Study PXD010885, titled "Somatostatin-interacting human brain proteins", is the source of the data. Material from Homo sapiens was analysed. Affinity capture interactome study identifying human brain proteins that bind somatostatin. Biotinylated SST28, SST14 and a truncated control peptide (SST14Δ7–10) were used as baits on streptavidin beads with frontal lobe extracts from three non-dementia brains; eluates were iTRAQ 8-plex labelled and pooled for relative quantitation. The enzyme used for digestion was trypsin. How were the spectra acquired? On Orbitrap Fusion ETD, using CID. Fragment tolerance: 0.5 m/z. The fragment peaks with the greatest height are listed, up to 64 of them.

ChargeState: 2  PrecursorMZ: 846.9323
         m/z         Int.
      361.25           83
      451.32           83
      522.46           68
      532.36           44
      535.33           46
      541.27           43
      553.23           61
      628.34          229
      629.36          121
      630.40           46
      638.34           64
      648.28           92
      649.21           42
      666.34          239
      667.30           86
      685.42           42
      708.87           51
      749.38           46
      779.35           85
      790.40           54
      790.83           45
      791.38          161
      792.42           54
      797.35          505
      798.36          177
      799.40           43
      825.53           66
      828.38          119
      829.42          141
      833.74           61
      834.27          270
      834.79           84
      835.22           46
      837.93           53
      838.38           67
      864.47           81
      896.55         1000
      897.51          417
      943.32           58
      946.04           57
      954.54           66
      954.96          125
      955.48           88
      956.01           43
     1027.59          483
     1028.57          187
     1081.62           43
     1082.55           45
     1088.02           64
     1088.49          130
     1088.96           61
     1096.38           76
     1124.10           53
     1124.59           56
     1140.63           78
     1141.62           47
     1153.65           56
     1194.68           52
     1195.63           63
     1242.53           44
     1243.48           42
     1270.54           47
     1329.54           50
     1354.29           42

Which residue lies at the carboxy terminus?
Lysine, i.e. K.

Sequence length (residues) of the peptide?
11 residues.

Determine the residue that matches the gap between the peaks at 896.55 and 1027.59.
With a residue mass of 131.04, methionine (M) matches the gap of 131.04.

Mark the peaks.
[(451.32, "y1"), (522.46, "y2"), (685.42, "y3"), (896.55, "y5"), (1027.59, "y6"), (1140.63, "y7"), (708.87, "y9++"), (553.23, "b4"), (666.34, "b5"), (797.35, "b6"), (1242.53, "b10"), (535.33, "b4-H2O"), (648.28, "b5-H2O"), (779.35, "b6-H2O"), (1153.65, "b9-H2O"), (638.34, "a5"), (837.93, "prec-H2O++"), (649.21, "b5-H2O isotope"), (667.30, "b5 isotope"), (798.36, "b6 isotope"), (897.51, "y5 isotope"), (1028.57, "y6 isotope"), (1141.62, "y7 isotope"), (1243.48, "b10 isotope")]

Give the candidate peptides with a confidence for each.
EFFEIMPNYAK(+304.21)
Est. probability: 99%
Competing matches: none found

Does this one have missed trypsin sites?
Zero.

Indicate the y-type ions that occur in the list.
y1, y2, y3, y5, y6, y7 and y9.

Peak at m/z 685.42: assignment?
The peak at m/z 685.42 comes from y3, that is, the last 3 residues (YAK), charge 1+.